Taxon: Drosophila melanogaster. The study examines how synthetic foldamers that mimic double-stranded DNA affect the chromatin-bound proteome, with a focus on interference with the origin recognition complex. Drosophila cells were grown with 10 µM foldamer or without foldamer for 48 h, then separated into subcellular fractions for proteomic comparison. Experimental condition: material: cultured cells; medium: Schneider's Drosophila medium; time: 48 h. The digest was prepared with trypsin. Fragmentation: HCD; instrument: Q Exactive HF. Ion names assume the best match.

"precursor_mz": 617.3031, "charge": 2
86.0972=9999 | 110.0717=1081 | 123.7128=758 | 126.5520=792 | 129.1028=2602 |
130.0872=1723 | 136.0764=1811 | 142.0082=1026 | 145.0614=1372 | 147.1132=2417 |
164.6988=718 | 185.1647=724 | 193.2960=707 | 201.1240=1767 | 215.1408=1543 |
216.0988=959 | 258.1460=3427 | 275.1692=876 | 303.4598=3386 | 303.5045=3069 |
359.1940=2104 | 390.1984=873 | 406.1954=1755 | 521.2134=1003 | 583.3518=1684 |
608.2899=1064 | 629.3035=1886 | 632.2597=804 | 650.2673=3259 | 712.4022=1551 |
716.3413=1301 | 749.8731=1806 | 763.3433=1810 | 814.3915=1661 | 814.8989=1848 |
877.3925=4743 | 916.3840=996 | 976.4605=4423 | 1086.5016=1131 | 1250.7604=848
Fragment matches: [(147.1132, "y1"), (406.1954, "y4"), (650.2673, "y6"), (763.3433, "y7"), (877.3925, "y8"), (976.4605, "y9"), (145.0614, "b2"), (258.1460, "b3"), (129.1028, "y1-H2O"), (130.0872, "y1-NH3"), (632.2597, "y6-H2O"), (86.0972, "imm L/I")]
Assignment: SGIVNIEDSGDK
Probability: 99%
Alternatives: none
Chemical formula: C50H84N14O22 | Precursor error: +2.6 ppm | Share of listed intensity explained: 50% | Bonds covered: 7 of 11 | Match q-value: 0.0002 | From protein: Csl4 (Csl4, Q9VKJ4) | Taxon: Drosophila melanogaster | Observed mass: 1232.592 Da | Residues the ladder does not order: S1-G2, E7-D8, S9-D11